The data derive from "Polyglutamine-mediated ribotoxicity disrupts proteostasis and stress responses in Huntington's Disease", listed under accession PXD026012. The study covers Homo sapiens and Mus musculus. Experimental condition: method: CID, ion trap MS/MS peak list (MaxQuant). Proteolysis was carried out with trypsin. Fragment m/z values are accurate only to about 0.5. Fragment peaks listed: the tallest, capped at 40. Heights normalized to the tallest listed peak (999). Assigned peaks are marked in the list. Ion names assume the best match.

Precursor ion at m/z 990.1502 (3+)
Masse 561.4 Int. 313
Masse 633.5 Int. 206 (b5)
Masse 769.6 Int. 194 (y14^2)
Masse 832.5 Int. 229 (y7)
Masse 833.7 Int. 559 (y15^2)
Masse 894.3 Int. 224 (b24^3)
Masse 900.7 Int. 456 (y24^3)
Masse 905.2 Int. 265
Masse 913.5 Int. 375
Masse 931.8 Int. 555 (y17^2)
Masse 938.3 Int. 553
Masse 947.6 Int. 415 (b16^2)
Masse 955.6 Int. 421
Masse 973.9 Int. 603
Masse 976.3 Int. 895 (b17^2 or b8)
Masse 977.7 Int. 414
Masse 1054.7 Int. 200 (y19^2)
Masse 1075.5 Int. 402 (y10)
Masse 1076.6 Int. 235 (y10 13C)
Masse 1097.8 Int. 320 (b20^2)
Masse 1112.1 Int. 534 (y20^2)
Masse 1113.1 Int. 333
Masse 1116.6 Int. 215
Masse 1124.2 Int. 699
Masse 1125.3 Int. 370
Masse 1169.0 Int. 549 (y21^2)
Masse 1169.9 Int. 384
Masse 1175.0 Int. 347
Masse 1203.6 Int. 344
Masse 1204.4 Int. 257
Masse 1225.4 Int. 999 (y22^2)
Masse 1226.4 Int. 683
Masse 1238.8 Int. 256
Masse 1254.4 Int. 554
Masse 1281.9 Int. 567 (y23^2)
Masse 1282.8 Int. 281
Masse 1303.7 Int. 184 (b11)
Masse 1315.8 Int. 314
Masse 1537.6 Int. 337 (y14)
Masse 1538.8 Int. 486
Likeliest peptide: [Carbamyl]-LLHLLLDDMPVKPYSDGEGGIEDENR (60%)
Neutral mass: 2967.429 Da